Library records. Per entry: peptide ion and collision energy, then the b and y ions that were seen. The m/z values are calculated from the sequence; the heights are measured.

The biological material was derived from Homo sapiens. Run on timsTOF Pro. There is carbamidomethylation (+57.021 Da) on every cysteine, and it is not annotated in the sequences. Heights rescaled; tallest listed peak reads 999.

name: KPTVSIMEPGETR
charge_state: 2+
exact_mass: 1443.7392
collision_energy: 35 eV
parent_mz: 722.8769
mz: [226.155, 276.167, 327.203, 426.271, 513.303, 559.283, 626.387, 688.326, 757.428, 819.367, 886.470, 932.451, 1019.483, 1118.551, 1169.587, 1219.599, 1316.651]
intensity: [460, 999, 145, 605, 631, 841, 723, 276, 421, 736, 145, 131, 841, 644, 329, 145, 145]
annotation: ["b2", "y2", "b3", "b4", "b5", "y5", "b6", "y6", "b7", "y7", "b8", "y8", "y9", "y10", "b11", "y11", "y12"]

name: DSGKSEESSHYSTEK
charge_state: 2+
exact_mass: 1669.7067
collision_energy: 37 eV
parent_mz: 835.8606
mz: [276.155, 388.183, 464.235, 475.215, 604.257, 627.298, 733.300, 764.357, 851.389, 938.421, 1207.486, 1283.539]
intensity: [999, 874, 785, 945, 714, 392, 178, 392, 535, 392, 178, 714]
annotation: ["y2", "b4", "y4", "b5", "b6", "y5", "b7", "y6", "y7", "y8", "b11", "y11"]

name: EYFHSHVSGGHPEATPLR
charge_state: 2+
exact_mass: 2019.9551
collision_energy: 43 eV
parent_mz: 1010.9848
mz: [288.203, 385.256, 486.303, 557.341, 577.241, 664.273, 783.436, 801.331, 900.400, 920.495, 987.432, 1121.570, 1238.534, 1444.729]
intensity: [174, 714, 476, 714, 587, 999, 476, 174, 428, 602, 380, 793, 365, 412]
annotation: ["y2", "y3", "y4", "y5", "b4", "b5", "y7", "b6", "b7", "y8", "b8", "y11", "b11", "y14"]

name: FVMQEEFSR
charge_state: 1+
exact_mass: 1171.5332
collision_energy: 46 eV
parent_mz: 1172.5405
mz: [378.185, 409.219, 538.262, 764.328, 795.363]
intensity: [500, 423, 999, 903, 519]
annotation: ["b3", "y3", "y4", "b6", "y6"]

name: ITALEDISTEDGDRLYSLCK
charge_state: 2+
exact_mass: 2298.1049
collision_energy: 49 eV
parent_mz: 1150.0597
mz: [286.176, 307.143, 399.260, 420.228, 507.260, 528.303, 643.330, 783.407, 939.508, 1188.563, 1226.583, 1656.790]
intensity: [375, 537, 462, 999, 125, 362, 362, 137, 300, 125, 462, 275]
annotation: ["b3", "y2", "b4", "y3", "y4", "b5", "b6", "y6", "y7", "b11", "y10", "y14"]

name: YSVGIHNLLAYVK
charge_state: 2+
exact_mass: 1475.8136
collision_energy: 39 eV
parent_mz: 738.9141
mz: [246.181, 251.103, 350.171, 407.193, 409.245, 480.282, 520.277, 593.366, 657.336, 706.450, 771.378, 820.493, 884.462, 957.552, 997.547, 1068.584, 1070.636, 1127.657, 1231.647, 1313.758]
intensity: [949, 554, 411, 462, 378, 999, 285, 554, 185, 814, 294, 562, 571, 604, 462, 554, 529, 243, 504, 361]
annotation: ["y2", "b2", "b3", "b4", "y3", "y4", "b5", "y5", "b6", "y6", "b7", "y7", "b8", "y8", "b9", "b10", "y9", "y10", "b11", "y12"]

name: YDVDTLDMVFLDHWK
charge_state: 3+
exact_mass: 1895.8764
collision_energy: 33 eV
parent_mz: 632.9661
mz: [279.098, 333.192, 378.166, 423.219, 470.251, 472.753, 493.193, 538.273, 585.278, 594.241, 595.787, 652.329, 698.362, 702.853, 707.325, 760.366, 809.900, 822.352, 845.430, 867.414, 944.499, 953.392, 1075.539, 1190.566, 1303.650]
intensity: [199, 680, 156, 295, 626, 584, 451, 409, 692, 247, 385, 271, 999, 126, 409, 505, 391, 295, 867, 283, 488, 253, 289, 307, 283]
annotation: ["b2", "y2", "b3", "y6++", "y3", "y7++", "b4", "y8++", "y4", "b5", "y9++", "y10++", "y5", "y11++", "b6", "y12++", "y13++", "b7", "y6", "y14++", "y7", "b8", "y8", "y9", "y10"]

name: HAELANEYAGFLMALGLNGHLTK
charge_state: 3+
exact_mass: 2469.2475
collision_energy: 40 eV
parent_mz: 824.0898
mz: [248.160, 318.659, 338.146, 361.245, 383.180, 420.240, 451.230, 464.712, 476.782, 498.303, 500.230, 512.301, 522.267, 528.741, 555.325, 577.821, 602.275, 634.363, 636.310, 658.817, 669.368, 724.337, 736.408, 759.856, 765.353, 782.452, 816.398, 839.473, 928.416, 952.557, 999.453, 1023.595, 1056.474, 1067.062, 1112.054, 1154.635, 1162.578, 1203.543, 1316.627, 1447.667]
intensity: [63, 589, 273, 310, 442, 520, 195, 337, 579, 342, 494, 168, 268, 305, 147, 126, 789, 131, 142, 373, 410, 105, 268, 258, 689, 242, 210, 999, 184, 310, 53, 294, 468, 242, 321, 121, 58, 195, 53, 121]
annotation: ["y2", "b6++", "b3", "y3", "b7++", "y8++", "b4", "b8++", "y9++", "y4", "b9++", "y10++", "b5", "b10++", "y5", "y11++", "b11++", "y12++", "b6", "b12++", "y6", "b13++", "y14++", "b14++", "b7", "y7", "b15++", "y8", "b8", "y9", "b9", "y10", "b10", "y20++", "b21++", "y11", "b22++", "b11", "b12", "b13"]

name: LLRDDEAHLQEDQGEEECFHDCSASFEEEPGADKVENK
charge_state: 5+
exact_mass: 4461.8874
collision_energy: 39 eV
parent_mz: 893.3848
mz: [390.198, 475.738, 479.254, 489.267, 498.303, 532.280, 543.775, 596.309, 613.330, 617.362, 660.831, 718.344, 732.389, 742.373, 782.374, 803.426, 813.410, 860.447, 875.406, 939.927, 950.469, 957.500, 1084.464, 1086.543, 1157.998, 1284.041, 1624.662]
intensity: [165, 239, 999, 347, 454, 669, 570, 974, 388, 173, 503, 256, 503, 339, 272, 330, 429, 305, 438, 363, 272, 503, 842, 611, 347, 91, 429]
annotation: ["y3", "b8++", "y9++", "y4", "b4", "b9++", "y10++", "b10++", "b5", "y5", "b11++", "b12++", "y6", "b6", "b13++", "y7", "b7", "y8", "b15++", "b16++", "b8", "y9", "b18++", "y10", "b19++", "b21++", "b27++"]

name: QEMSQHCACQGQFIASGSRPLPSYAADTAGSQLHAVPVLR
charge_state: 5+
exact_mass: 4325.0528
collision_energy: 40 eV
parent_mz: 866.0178
mz: [258.108, 387.271, 389.149, 396.248, 476.181, 484.324, 486.687, 560.335, 583.393, 588.846, 624.365, 630.731, 654.430, 659.242, 674.888, 723.271, 732.402, 741.298, 767.920, 791.489, 796.806, 803.439, 853.348, 884.971, 904.573, 928.487, 972.366, 977.013, 1119.663, 1176.685, 1445.536]
intensity: [574, 319, 383, 617, 584, 553, 606, 563, 298, 266, 999, 670, 213, 829, 531, 489, 287, 638, 542, 755, 659, 510, 553, 436, 244, 117, 531, 330, 298, 383, 468]
annotation: ["b2", "y3", "b3", "y7++", "b4", "y4", "b8++", "y10++", "y5", "y11++", "y12++", "b10++", "y6", "b11++", "y13++", "b12++", "y14++", "b6", "y15++", "y7", "b13++", "y16++", "b14++", "y17++", "y8", "y18++", "b8", "y19++", "y10", "y11", "b12"]

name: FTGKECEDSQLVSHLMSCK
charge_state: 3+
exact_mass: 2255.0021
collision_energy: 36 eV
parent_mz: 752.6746
mz: [249.123, 282.145, 307.143, 388.183, 394.175, 431.699, 434.240, 481.233, 525.216, 527.711, 537.775, 563.282, 591.740, 638.300, 645.321, 648.282, 697.816, 723.313, 741.332, 775.359, 809.862, 847.371, 852.356, 862.391, 866.404, 911.892, 931.924, 961.459, 967.383, 975.440, 975.940, 1004.450, 1054.415, 1054.974, 1055.456, 1074.543, 1182.473, 1202.602, 1295.557]
intensity: [999, 370, 246, 564, 279, 551, 311, 195, 376, 272, 344, 480, 344, 227, 357, 331, 182, 285, 240, 279, 162, 474, 214, 558, 298, 156, 467, 357, 71, 143, 162, 396, 136, 143, 389, 65, 331, 208, 240]
annotation: ["b2", "b5++", "y2", "y6++", "y3", "y7++", "b4", "y8++", "y4", "b9++", "y9++", "b5", "b10++", "y5", "y11++", "b11++", "b12++", "b6", "b13++", "y6", "b14++", "y14++", "b7", "y7", "b15++", "y15++", "b16++", "y8", "b8", "b17++", "y16++", "y17++", "b9", "y18++", "b18++", "y9", "b10", "y10", "b11"]

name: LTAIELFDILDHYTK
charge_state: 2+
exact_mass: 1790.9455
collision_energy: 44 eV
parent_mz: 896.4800
mz: [215.139, 248.160, 286.176, 399.260, 411.224, 528.303, 548.283, 641.387, 663.310, 776.394, 788.455, 889.478, 903.482, 1004.505, 1016.566, 1129.650, 1151.573, 1264.657, 1393.700, 1577.821]
intensity: [601, 366, 999, 650, 406, 788, 820, 471, 861, 609, 349, 195, 268, 292, 162, 284, 300, 97, 349, 162]
annotation: ["b2", "y2", "b3", "b4", "y3", "b5", "y4", "b6", "y5", "y6", "b7", "y7", "b8", "y8", "b9", "b10", "y9", "y10", "y11", "y13"]

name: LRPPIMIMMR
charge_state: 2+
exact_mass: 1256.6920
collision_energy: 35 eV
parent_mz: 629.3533
mz: [270.192, 306.159, 367.245, 437.200, 550.284, 577.382, 681.324, 708.423, 794.409, 821.507, 891.461, 952.547, 988.514, 1083.588]
intensity: [420, 480, 200, 273, 180, 173, 246, 373, 160, 266, 153, 140, 999, 246]
annotation: ["b2", "y2", "b3", "y3", "y4", "b5", "y5", "b6", "y6", "b7", "y7", "b8", "y8", "b9"]

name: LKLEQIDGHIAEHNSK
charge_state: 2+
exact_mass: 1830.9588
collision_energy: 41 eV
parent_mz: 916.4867
mz: [348.188, 355.270, 484.313, 485.247, 612.372, 614.289, 685.326, 725.456, 798.410, 840.483, 992.491, 1034.563, 1107.518, 1147.647, 1348.660]
intensity: [301, 140, 387, 999, 140, 301, 269, 677, 559, 494, 215, 226, 419, 269, 333]
annotation: ["y3", "b3", "b4", "y4", "b5", "y5", "y6", "b6", "y7", "b7", "y9", "b9", "y10", "b10", "y12"]